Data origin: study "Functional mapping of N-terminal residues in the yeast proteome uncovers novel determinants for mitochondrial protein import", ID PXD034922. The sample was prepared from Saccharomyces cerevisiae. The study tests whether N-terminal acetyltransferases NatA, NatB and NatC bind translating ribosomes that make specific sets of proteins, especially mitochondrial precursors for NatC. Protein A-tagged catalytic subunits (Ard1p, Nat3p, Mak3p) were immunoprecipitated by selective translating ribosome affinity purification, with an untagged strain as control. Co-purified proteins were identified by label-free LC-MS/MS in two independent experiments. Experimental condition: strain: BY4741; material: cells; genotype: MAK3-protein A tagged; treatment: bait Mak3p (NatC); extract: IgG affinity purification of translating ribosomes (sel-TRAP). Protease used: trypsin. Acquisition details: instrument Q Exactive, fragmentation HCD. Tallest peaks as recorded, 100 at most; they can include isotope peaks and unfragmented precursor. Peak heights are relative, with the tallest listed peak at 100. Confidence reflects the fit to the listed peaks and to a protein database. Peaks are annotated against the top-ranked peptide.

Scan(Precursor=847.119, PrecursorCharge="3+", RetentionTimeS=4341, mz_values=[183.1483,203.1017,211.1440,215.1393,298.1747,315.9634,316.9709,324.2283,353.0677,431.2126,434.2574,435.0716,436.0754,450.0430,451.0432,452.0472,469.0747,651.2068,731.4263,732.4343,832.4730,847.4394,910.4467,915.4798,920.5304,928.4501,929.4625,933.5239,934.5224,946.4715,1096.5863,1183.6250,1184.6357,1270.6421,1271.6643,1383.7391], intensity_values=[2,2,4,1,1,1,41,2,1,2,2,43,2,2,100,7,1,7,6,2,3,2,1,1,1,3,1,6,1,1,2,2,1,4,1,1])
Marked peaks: 434.2574 y4, 731.4263 y7, 832.4730 y8, 933.5239 y9, 1096.5863 y10, 1183.6250 y11, 1270.6421 y12, 1383.7391 y13, 203.1017 b2, 431.2126 b4, 946.4715 b9, 298.1747 b3-H2O, 928.4501 b9-H2O, 732.4343 y7 iso1, 934.5224 y9 iso1, 1184.6357 y11 iso1
Proposed peptide: TTIDIDTSVPIISSYTTPTVSLSK
Confidence: high, 90%
Formula: C112H187N25O41; Monoisotopic mass: 2538.3316 Da; Bond coverage: 11 of 23; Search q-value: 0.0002; Protein match: BEM1-interacting protein 2 (BOI2, P39969); Position in protein: 885-908; Organism: Saccharomyces cerevisiae; Residues whose order the peaks leave open: I3-D4, I5-V9, P10-I11, P18-V20, S21-K24